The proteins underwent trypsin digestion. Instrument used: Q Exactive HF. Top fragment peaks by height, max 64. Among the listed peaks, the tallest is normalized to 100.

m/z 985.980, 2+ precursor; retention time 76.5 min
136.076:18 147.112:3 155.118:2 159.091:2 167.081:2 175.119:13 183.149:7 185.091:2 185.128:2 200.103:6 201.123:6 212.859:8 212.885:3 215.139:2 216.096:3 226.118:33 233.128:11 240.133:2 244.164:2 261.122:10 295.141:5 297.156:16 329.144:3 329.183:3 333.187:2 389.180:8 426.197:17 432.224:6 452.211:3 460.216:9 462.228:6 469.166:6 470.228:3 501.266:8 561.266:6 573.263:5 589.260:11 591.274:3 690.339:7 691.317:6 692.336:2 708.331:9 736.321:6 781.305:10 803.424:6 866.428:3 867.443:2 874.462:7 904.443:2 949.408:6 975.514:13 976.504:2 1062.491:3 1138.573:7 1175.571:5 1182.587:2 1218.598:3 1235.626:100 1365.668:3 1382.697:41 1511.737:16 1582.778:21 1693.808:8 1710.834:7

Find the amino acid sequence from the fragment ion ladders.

The neutral mass calculated from the precursor m/z 985.980 and charge 2+ is 1969.945 Da.

The y series goes from the C-terminus, and its starting value is water plus a proton (19.018):
y1 175.119: +156.101 = R
y3 333.187: +158.068 = a gap that may be A + S, or G + T (this step gives no order)
y4 462.228: +129.041 = E
y5 591.274: +129.046 = E
y6 690.339: +99.065 = V
y7 803.424: +113.085 = L/I
y8 874.462: +71.038 = A
y9 975.514: +101.052 = T
y10 1138.573: +163.059 = Y
y11 1235.626: +97.053 = P
y12 1382.697: +147.071 = F
y13 1511.737: +129.040 = E
y14 1582.778: +71.041 = A
y15 1710.834: +128.056 = Q
Last y ion to MH+: 260.12 = a gap that may be L/I + M(+15.99), or P + Y (this step gives no order)

The b-ion series, read from the N-terminus, with a start of 1.007 (one proton):
b2 261.122: +260.115 = a gap that may be L/I + M(+15.99), or P + Y (this step gives no order)
b3 389.180: +128.058 = Q
b4 460.216: +71.036 = A
b5 589.260: +129.044 = E
b6 736.321: +147.061 = F

So far the sequence reads [260.115]QAEFPYTALVEE[158.068]R, with masses in place of the unread parts. Mass does not tell L from I, so L stands for either.

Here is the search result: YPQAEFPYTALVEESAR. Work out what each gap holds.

260.115 Da is YP, whose residues add up to 260.116.
158.068 Da is SA, whose residues add up to 158.069.
The peptide's calculated mass is 1969.942 Da.

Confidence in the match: high
Interpreted peaks: 136.076 imm Y | 175.119 y1 | 185.128 internal AL | 200.103 internal QA | 226.118 internal PQ | 233.128 a2 | 261.122 b2 | 297.156 internal PQA | 329.144 internal QAE | 333.187 y3 | 389.180 b3 | 426.197 internal PQAE | 432.224 a4 | 460.216 b4 | 462.228 y4 | 561.266 a5 | 573.263 y5-H2O | 589.260 b5 | 591.274 y5 | 690.339 y6 | 708.331 a6 | 736.321 b6 | 803.424 y7 | 874.462 y8 | 904.443 y16(2+) | 975.514 y9 | 1138.573 y10 | 1218.598 y11-NH3 | 1235.626 y11 | 1365.668 y12-NH3 | 1382.697 y12 | 1511.737 y13 | 1582.778 y14 | 1693.808 y15-NH3 | 1710.834 y15